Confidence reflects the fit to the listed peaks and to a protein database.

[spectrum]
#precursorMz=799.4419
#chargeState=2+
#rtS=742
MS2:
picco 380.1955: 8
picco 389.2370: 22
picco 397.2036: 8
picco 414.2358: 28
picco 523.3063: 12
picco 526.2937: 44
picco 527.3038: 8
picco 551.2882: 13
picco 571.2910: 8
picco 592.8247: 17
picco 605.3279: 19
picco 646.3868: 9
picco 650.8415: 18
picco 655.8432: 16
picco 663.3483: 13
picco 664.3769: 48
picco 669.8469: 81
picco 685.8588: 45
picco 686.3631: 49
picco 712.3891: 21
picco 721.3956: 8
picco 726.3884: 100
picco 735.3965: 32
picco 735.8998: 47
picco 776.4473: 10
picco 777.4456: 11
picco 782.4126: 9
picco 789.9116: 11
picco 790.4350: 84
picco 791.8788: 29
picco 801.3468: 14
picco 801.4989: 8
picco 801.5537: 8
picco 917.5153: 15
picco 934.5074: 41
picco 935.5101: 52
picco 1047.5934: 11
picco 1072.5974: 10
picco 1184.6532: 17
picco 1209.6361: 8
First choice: KVADHIGTIHHEIK 70%; alternatively KVADHLGTIHHEIK 25%
Mass alone cannot separate the I and L versions.
Ions assigned (best match):
ion	m/z
b13(2+)	726.3884
precursor-H2O(2+)	790.4350
b12(2+)	669.8469
y12(2+) M+1	686.3631
b6	664.3769
y13(2+) M+1	735.8998
y12(2+)	685.8588
y4	526.2937
y8	934.5074
y13(2+)	735.3965
b4	414.2358
y3	389.2370
b11(2+)	605.3279
y10(2+)	592.8247
y10	1184.6532
b9-H2O	917.5153
y5	663.3483
b5	551.2882
y9	1047.5934
b10	1072.5974
y6	776.4473
b7	721.3956
b11	1209.6361
b4-NH3	397.2036

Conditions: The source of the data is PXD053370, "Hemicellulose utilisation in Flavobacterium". Sample: Flavobacterium sp. F52. Experimental condition: strain: DSM2064 (UW101); material: whole cells; medium: minimal A medium with xyloglucan. Enzyme: trypsin. Instrument of acquisition: Orbitrap Fusion.